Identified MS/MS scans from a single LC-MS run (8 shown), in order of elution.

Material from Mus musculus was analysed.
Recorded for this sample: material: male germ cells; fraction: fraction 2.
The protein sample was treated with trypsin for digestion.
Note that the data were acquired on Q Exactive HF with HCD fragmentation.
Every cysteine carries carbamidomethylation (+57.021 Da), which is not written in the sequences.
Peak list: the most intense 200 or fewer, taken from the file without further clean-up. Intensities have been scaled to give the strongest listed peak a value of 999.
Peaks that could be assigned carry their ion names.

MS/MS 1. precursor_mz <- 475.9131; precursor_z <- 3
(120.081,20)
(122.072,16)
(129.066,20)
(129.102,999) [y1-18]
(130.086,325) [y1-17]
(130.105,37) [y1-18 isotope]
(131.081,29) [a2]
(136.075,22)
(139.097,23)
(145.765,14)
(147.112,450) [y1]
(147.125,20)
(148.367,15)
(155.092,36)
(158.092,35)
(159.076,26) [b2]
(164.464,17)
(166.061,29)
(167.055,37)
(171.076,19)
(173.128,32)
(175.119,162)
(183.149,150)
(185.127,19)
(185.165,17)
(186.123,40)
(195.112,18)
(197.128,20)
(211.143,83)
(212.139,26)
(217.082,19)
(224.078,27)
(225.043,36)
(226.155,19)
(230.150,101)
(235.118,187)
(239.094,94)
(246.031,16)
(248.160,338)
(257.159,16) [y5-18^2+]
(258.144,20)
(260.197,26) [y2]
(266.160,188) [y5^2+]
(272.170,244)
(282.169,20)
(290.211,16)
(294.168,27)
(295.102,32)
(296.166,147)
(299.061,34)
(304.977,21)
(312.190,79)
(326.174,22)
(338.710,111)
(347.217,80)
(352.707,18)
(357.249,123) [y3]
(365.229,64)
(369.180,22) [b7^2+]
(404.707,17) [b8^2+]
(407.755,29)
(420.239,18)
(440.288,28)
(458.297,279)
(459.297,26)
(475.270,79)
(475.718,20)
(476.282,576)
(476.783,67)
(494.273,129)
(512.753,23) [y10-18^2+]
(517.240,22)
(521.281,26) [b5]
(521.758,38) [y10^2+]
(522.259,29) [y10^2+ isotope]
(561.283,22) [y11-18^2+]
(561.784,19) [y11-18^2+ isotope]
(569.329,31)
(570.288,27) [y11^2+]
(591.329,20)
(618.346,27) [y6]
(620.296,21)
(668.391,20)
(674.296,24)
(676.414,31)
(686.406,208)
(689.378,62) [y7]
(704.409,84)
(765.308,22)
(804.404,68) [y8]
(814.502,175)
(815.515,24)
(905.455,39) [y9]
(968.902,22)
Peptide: TGKPHTDASSSPLK
Assignment confidence: 99%
Not ruled out: none
Theoretical neutral mass: 1424.7260 Da | Organism: Mus musculus

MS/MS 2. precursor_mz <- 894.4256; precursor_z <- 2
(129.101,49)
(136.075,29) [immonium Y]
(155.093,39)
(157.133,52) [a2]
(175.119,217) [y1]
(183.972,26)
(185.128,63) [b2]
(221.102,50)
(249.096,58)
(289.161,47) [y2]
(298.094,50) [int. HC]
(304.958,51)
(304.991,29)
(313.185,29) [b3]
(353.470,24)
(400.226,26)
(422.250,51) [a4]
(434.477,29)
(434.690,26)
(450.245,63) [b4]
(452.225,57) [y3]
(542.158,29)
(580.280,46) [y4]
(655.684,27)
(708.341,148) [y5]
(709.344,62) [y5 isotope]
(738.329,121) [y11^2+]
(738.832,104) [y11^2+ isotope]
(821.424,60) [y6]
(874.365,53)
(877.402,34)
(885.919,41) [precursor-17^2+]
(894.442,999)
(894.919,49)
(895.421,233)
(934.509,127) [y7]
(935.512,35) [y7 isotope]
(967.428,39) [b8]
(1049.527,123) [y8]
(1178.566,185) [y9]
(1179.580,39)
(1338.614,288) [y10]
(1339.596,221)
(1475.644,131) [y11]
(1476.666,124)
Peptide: ALQHCEDLIQQYNR
Assignment confidence: 99%
Not ruled out: none
Theoretical neutral mass: 1786.8421 Da | Organism: Mus musculus

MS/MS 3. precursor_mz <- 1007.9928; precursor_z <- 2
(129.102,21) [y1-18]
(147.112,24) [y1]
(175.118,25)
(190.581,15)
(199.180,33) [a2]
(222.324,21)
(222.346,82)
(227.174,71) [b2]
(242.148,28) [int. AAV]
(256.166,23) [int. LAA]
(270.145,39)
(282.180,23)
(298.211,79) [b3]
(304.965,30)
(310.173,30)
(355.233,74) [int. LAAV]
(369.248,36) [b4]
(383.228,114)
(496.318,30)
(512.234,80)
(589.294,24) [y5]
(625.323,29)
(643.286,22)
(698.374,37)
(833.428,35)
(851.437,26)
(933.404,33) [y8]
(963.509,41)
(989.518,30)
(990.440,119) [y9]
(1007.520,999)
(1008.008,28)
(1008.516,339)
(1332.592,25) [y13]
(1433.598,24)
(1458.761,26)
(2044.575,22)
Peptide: LLAAVNTGADVGPSCQGQEK
Assignment confidence: 90%
Not ruled out: none
Theoretical neutral mass: 2013.9790 Da | Organism: Mus musculus

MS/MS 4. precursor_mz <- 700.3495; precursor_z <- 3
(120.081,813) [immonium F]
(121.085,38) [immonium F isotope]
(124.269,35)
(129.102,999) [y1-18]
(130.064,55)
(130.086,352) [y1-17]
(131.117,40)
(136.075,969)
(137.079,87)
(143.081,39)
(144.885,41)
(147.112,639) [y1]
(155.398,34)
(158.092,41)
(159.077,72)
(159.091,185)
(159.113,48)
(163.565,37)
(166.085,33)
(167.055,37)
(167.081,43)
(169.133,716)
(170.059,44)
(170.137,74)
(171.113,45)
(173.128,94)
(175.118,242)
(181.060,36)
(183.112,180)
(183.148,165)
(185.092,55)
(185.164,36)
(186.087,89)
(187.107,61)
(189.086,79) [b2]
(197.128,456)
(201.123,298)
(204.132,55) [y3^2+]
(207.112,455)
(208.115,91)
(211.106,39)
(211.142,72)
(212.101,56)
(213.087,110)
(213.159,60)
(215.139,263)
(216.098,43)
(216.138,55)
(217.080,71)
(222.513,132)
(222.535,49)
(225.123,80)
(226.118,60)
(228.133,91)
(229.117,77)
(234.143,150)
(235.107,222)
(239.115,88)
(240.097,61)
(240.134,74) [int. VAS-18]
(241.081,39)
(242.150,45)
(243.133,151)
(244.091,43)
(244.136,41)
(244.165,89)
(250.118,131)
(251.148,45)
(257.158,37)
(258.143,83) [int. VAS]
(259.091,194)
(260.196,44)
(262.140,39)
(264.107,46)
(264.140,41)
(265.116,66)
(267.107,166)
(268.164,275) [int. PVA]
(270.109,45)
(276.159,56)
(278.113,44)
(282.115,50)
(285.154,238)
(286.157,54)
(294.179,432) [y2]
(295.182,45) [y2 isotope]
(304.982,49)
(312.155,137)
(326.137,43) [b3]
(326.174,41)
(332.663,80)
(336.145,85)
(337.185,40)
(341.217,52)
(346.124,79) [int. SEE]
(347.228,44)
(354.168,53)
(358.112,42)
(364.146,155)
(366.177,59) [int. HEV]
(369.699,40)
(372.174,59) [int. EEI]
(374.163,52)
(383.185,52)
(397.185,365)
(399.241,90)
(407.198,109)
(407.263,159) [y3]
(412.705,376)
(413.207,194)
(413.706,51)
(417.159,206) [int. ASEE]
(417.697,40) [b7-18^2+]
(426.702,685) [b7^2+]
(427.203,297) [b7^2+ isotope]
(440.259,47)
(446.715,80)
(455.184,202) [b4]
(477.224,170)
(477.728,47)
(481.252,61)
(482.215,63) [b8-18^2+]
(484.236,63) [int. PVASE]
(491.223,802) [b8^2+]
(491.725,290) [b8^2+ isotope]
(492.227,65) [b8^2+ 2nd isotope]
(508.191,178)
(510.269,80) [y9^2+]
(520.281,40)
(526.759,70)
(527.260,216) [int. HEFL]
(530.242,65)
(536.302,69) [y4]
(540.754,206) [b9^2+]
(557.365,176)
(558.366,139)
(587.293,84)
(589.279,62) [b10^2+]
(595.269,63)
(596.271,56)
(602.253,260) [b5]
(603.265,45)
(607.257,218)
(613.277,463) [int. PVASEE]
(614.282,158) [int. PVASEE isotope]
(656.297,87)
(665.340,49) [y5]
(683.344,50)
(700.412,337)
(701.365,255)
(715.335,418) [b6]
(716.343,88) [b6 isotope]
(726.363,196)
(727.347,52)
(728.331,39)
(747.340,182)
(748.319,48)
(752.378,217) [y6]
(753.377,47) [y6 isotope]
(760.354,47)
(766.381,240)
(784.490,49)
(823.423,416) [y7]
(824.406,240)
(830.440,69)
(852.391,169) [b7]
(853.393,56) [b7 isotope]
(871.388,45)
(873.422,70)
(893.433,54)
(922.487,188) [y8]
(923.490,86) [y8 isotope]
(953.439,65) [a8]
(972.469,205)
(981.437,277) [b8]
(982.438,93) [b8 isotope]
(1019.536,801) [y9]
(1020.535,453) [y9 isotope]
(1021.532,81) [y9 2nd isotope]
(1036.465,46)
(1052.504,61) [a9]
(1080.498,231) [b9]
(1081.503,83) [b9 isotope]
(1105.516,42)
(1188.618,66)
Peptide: STHEFLHEVPVASEEIFK
Assignment confidence: 99%
Not ruled out: none
Theoretical neutral mass: 2098.0371 Da | Organism: Mus musculus

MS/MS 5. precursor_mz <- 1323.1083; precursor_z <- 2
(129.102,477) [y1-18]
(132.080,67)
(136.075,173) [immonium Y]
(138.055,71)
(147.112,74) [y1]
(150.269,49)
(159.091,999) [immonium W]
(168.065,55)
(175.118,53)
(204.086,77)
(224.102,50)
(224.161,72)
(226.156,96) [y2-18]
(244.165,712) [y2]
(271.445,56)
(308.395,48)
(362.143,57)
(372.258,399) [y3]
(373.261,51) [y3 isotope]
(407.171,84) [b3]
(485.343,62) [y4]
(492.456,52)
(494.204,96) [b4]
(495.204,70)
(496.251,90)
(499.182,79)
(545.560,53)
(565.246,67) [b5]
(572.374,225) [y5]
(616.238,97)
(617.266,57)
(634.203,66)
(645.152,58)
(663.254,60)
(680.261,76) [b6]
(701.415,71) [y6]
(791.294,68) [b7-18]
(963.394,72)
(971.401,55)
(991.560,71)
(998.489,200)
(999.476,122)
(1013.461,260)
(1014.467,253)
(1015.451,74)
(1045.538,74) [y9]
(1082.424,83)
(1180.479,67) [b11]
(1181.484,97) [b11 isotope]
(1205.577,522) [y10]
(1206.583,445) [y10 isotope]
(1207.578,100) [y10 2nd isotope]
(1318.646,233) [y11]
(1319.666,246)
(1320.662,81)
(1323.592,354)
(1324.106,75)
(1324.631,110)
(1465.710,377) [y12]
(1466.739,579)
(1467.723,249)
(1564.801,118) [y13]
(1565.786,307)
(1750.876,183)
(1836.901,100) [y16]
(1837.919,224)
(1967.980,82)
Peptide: YGWSADESGQVFICSQEESIKPK
Assignment confidence: 99%
Not ruled out: none
Theoretical neutral mass: 2644.2115 Da | Organism: Mus musculus

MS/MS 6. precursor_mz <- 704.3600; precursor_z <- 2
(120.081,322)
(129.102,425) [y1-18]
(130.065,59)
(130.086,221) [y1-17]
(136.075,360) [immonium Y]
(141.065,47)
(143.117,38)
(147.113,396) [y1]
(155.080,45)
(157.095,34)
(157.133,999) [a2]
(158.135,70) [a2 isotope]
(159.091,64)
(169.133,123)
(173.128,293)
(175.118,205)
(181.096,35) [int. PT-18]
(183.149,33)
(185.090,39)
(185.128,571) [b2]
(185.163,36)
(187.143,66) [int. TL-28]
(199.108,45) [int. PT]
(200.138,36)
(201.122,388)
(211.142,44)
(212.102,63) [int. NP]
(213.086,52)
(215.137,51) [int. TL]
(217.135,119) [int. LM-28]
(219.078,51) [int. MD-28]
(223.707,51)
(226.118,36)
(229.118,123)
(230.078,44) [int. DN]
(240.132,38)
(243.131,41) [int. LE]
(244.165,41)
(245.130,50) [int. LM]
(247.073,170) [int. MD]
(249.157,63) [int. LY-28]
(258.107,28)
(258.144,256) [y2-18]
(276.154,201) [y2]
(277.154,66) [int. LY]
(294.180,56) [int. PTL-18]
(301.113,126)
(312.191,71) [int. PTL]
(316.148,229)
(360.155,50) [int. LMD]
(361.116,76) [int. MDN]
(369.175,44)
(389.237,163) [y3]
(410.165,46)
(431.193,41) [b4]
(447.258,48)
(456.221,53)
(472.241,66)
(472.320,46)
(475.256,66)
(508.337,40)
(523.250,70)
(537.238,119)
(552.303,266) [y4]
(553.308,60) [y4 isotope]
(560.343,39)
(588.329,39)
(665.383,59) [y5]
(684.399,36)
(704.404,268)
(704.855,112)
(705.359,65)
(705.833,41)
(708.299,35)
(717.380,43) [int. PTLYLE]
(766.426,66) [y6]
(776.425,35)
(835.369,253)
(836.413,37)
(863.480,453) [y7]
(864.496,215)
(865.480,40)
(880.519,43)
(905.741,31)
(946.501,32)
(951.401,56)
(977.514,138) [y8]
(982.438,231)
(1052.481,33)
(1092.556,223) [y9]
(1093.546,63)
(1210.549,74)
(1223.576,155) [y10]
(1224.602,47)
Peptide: ALMDNPTLYLEK
Assignment confidence: 99%
Not ruled out: none
Theoretical neutral mass: 1406.7116 Da | Organism: Mus musculus

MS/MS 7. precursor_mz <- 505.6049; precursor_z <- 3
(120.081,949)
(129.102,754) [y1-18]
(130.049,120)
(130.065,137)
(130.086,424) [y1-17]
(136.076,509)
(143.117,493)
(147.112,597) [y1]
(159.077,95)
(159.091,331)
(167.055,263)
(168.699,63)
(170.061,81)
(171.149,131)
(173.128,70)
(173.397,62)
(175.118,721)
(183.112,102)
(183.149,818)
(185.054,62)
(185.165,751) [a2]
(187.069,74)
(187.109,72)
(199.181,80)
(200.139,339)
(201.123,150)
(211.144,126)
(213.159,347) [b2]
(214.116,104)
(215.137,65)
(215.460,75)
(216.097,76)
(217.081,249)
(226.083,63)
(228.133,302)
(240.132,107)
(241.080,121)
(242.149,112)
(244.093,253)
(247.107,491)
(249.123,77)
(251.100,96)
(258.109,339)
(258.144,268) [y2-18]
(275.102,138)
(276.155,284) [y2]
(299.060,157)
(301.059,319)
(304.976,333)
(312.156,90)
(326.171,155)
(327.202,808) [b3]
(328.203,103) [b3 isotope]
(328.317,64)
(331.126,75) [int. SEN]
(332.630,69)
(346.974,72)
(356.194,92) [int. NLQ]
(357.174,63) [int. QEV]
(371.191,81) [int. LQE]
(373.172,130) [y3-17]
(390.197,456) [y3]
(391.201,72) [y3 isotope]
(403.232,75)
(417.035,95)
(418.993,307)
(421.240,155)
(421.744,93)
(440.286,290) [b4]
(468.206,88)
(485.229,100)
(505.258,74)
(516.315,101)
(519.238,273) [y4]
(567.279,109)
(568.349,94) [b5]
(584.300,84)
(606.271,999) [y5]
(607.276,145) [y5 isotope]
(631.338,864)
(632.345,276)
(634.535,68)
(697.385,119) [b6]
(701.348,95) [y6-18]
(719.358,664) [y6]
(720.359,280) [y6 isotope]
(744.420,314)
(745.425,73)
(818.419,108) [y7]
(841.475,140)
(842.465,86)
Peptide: IVNLQEVLSENEK
Assignment confidence: 99%
Not ruled out: none
Theoretical neutral mass: 1513.7988 Da | Organism: Mus musculus

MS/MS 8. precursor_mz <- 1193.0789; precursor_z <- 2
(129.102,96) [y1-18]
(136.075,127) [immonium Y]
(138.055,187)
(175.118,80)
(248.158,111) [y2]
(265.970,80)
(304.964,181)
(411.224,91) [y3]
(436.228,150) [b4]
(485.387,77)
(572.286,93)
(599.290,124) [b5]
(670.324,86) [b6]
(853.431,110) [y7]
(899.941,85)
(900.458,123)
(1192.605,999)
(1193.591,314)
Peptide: VAQHYASLQEYEIAEELYTK
Assignment confidence: 90%
Not ruled out: none
Theoretical neutral mass: 2384.1536 Da | Organism: Mus musculus